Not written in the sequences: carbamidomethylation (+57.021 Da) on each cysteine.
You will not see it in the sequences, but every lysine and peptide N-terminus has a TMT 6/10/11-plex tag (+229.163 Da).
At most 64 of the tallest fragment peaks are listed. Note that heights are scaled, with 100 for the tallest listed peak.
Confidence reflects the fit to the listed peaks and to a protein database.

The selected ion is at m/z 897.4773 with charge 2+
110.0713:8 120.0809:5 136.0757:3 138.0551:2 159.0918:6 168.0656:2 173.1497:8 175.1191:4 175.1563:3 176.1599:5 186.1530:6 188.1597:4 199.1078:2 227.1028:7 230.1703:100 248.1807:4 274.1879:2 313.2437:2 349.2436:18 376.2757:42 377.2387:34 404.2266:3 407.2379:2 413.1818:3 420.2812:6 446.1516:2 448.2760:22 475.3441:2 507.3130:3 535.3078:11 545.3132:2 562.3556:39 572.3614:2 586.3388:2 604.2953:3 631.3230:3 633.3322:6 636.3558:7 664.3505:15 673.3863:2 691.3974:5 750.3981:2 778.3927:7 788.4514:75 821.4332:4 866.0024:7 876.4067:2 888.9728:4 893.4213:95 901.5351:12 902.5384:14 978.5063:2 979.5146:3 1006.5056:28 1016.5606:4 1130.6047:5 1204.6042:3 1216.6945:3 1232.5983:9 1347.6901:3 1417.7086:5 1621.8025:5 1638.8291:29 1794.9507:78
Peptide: FASENDLPEWK
Est. probability: 99%
Calculated mass: 1792.9401 Da
Explained intensity: 72%
Order not shown by the fragments: none
What each peak is: 120.08 = immonium F; 159.09 = immonium W; 199.11 = int(PE-CO); 227.10 = int(PE); 230.17 = cleaved tag; 349.24 = a1; 376.28 = y1; 377.24 = b1; 413.18 = int(PEW); 420.28 = a2; 446.15 = int(SEND); 448.28 = b2; 507.31 = a3; 535.31 = b3; 562.36 = y2; 636.36 = a4; 664.35 = b4; 673.39 = y3-H2O; 691.40 = y3; 750.40 = a5; 778.39 = b5; 788.45 = y4; 888.97 = precursor-NH3++; 893.42 = b6; 901.54 = y5; 978.51 = a7; 1006.51 = b7; 1016.56 = y6; 1130.60 = y7; 1204.60 = a9; 1232.60 = b9; 1417.71 = y10

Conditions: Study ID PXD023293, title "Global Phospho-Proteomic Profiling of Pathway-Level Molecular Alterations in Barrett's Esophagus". Sample from Homo sapiens. Conditions of this sample: material: esophageal biopsy; multiplexed: Barrett's esophagus, paired adjacent normal and non-Barrett's control biopsies. The peptides result from digestion with trypsin. Mass spectrometer used: Q Exactive HF-X. The peak lists were processed by MaxQuant, which moves fragments of known charge to their 1+ m/z.